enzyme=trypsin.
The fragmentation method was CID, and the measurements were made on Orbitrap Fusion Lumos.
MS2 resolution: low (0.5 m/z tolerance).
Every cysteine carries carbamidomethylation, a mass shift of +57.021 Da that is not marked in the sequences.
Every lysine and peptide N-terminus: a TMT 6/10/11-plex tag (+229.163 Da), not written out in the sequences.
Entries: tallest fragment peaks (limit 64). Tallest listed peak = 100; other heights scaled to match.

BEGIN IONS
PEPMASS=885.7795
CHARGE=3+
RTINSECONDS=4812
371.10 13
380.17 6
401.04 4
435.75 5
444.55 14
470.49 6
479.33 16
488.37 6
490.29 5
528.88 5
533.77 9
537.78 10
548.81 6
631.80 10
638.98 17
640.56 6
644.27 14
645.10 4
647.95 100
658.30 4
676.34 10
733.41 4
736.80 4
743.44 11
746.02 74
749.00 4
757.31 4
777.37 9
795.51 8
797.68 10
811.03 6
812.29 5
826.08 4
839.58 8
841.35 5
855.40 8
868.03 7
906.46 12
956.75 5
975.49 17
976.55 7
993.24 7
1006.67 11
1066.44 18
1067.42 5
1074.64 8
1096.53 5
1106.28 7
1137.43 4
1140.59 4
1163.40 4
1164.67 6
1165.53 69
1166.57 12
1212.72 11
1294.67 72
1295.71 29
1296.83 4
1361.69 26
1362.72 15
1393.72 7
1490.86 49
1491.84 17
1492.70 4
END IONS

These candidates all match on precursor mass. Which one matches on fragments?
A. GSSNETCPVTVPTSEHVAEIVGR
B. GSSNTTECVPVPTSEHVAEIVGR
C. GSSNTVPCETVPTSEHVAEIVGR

B: GSSNTTECVPVPTSEHVAEIVGR.

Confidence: 0.99
Peak identities:
| m/z | ion |
|---|---|
| 533.77 | b_8++ |
| 548.81 | y_10++ |
| 631.80 | b_10++ |
| 638.98 | y_12-H2O++ |
| 644.27 | y_6+ |
| 645.10 | y_6+ M+1 |
| 647.95 | y_12++ |
| 658.30 | b_5-H2O+ |
| 676.34 | b_5+ |
| 743.44 | y_7+ |
| 746.02 | y_14++ |
| 777.37 | b_6+ |
| 795.51 | y_15++ |
| 906.46 | b_7+ |
| 1006.67 | b_17++ |
| 1066.44 | b_8+ |
| 1067.42 | b_8+ M+1 |
| 1096.53 | y_10+ |
| 1165.53 | b_9+ |
| 1166.57 | b_9+ M+1 |
| 1212.72 | b_21++ |
| 1294.67 | y_12+ |
| 1295.71 | y_12+ M+1 |
| 1361.69 | b_11+ |
| 1362.72 | b_11+ M+1 |
| 1393.72 | y_13+ |
| 1490.86 | y_14+ |
| 1491.84 | y_14+ M+1 |